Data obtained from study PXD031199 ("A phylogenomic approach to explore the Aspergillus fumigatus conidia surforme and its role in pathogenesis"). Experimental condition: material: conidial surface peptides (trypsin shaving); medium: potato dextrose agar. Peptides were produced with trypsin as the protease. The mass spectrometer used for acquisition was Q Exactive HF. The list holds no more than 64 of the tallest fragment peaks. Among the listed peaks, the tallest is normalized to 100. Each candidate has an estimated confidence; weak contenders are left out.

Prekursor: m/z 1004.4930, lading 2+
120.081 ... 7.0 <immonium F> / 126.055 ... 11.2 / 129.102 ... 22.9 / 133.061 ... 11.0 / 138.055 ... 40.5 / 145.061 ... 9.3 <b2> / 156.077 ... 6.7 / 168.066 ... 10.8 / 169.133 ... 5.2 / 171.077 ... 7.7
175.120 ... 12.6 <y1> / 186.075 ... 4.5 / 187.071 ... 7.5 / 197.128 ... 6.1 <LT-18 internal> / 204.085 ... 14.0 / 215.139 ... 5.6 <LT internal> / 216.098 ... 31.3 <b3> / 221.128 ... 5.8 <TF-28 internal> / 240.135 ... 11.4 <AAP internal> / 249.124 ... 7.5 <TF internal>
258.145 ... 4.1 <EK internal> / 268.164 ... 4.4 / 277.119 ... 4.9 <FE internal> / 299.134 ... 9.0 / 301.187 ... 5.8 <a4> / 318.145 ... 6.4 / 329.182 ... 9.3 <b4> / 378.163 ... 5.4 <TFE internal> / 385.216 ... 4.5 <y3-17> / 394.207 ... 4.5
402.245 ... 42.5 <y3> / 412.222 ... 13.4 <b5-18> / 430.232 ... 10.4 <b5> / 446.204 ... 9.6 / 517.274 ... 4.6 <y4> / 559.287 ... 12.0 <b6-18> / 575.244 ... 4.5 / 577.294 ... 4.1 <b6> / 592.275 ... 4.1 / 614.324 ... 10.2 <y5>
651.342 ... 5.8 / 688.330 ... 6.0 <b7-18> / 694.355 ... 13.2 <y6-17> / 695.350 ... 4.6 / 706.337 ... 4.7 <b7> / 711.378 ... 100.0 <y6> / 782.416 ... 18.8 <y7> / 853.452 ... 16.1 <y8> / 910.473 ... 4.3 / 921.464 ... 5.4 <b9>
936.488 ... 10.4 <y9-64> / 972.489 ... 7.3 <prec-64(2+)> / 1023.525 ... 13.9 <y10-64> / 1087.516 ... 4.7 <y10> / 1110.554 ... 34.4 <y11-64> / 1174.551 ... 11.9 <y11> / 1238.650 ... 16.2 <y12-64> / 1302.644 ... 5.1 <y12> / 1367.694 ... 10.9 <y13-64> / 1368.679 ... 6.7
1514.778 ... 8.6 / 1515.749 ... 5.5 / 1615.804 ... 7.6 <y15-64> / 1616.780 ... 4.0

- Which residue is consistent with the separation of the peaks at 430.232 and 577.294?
  The gap equals 147.062 and corresponds to phenylalanine (F), which has a residue mass of 147.068.

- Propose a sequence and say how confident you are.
  SGALTFEKSSM(ox)AAPPDNLR
How sure: 99%

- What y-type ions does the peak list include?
  y1, y3, y4, y5, y6, y7, y8, y10, y11 and y12.

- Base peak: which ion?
  The peak at m/z 711.378 comes from y6, that is, the last 6 residues (PPDNLR), charge 1+.